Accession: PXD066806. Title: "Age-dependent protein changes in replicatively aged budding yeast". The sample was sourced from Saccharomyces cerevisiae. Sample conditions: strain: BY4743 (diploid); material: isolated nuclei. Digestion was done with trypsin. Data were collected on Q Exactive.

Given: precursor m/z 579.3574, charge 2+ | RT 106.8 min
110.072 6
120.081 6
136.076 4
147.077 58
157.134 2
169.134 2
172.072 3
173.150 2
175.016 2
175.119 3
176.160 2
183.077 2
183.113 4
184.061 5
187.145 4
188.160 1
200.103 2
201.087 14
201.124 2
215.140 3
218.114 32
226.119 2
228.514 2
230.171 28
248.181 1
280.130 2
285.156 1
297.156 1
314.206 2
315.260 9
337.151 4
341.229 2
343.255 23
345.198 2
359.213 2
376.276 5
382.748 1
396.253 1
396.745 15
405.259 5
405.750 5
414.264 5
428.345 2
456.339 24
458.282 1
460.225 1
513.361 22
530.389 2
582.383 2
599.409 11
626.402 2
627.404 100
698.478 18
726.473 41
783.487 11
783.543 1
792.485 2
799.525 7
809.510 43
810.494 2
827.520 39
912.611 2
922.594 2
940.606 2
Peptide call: [TMT6plex]-LLGNVTIAQ (0.99)
Mods: a TMT 6/10/11-plex tag on the N-terminus; Formula: C49[13C]4H93N12[15N]O15; Precursor mass error: -1.4 ppm; Intensity explained: 81%; Cleavages seen: 8 of 8; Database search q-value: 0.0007; Precursor neutral mass: 1156.700 Da; Specificity: one end was not made by the enzyme; Residues whose order the peaks leave open: none
Marked peaks: 147.08 y1; 218.11 y2; 343.26 b1; 456.34 b2; 513.36 b3; 627.40 b4; 726.47 b5; 827.52 b6; 940.61 b7; 200.10 y2-H2O; 201.09 y2-NH3; 809.51 b6-H2O; 810.49 b6-NH3; 922.59 b7-H2O; 315.26 a1; 428.35 a2; 599.41 a4; 698.48 a5; 799.53 a6; 912.61 a7; 172.07 int(GN); 183.11 int(VT-H2O); 187.15 int(TI-CO); 201.12 int(VT); 215.14 int(TI); 285.16 int(LGN); 314.21 int(VTI); 230.17 tag ion